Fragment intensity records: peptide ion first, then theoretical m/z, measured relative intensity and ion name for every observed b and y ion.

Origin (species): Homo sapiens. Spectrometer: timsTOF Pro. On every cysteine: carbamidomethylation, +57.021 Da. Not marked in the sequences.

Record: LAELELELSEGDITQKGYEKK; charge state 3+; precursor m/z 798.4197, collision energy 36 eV
798.417 79 y14^2+
798.424 33 b7
911.508 7 b8
995.504 42 b18^2+
1040.544 100 y18^2+
1209.647 33 y10

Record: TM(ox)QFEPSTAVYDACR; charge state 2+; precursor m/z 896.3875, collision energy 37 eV
377.149 63 b3
521.214 66 y4
524.217 56 b4
653.260 75 b5
684.277 45 y5
1108.498 100 b10
1139.515 18 y10
1268.558 50 y11

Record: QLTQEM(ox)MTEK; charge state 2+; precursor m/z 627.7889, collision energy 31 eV
242.150 56 b2
276.155 6 y2
343.198 80 b3
377.203 58 y3
471.256 100 b4
508.244 58 y4
655.279 42 y5
784.322 75 y6
912.380 47 y7
1013.428 18 y8
1126.512 42 y9

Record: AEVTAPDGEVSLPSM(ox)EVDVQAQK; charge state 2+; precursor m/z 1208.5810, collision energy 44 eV
401.203 30 b4
472.240 92 b5
474.267 64 y4
969.452 100 b10
1169.568 80 b12

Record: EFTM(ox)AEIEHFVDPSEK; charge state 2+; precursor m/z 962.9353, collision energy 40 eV
460.240 83 y4
575.267 100 y5
725.281 43 b6
958.463 54 y8
1104.467 85 b9
1350.604 91 b11

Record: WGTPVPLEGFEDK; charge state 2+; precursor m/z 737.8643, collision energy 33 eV
244.108 47 b2
262.140 32 y2
345.156 63 b3
538.251 20 y4
541.277 39 b5
595.272 41 y5
724.315 34 y6
751.414 35 b7
837.399 38 y7
934.452 100 y8
937.478 11 b9
1033.520 22 y9
1130.573 85 y10
1231.620 5 y11
1288.642 13 y12

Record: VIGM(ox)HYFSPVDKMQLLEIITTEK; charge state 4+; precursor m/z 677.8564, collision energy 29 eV
270.181 76 b3
352.713 42 y6^2+
478.251 23 y4
554.276 46 b5
591.335 100 y5
659.868 60 y11^2+
704.419 18 y6
833.461 7 y7
879.490 49 y15^2+
881.936 78 b15^2+
923.006 37 y16^2+
938.478 84 b16^2+
946.546 41 y8
951.439 59 b8
996.540 59 y17^2+
1003.000 49 b17^2+
1059.630 17 y9

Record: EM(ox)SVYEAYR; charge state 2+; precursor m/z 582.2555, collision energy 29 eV
277.085 100 b2
338.182 69 y2
364.117 45 b3
409.219 97 y3
463.186 57 b4
538.262 62 y4
701.325 43 y5
800.394 77 y6
887.426 72 y7

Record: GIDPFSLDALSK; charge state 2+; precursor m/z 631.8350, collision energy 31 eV
234.145 25 y2
286.140 38 b3
347.229 24 y3
383.193 14 b4
418.266 13 y4
530.261 18 b5
533.293 36 y5
617.293 6 b6
646.377 12 y6
730.377 17 b7
733.409 44 y7
880.477 23 y8
916.441 11 b9
977.530 100 y9
1029.525 4 b10
1092.557 20 y10

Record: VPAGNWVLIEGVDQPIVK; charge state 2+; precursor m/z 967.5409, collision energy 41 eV
325.187 46 b4
359.265 47 y3
439.230 48 b5
456.318 11 y4
584.377 41 y5
625.309 100 b6
699.404 39 y6
724.378 41 b7
837.462 43 b8
855.493 38 y8
950.546 36 b9
984.536 54 y9
1079.588 62 b10
1097.620 52 y10
1210.704 49 y11
1235.678 20 b12
1309.773 37 y12
1350.705 41 b13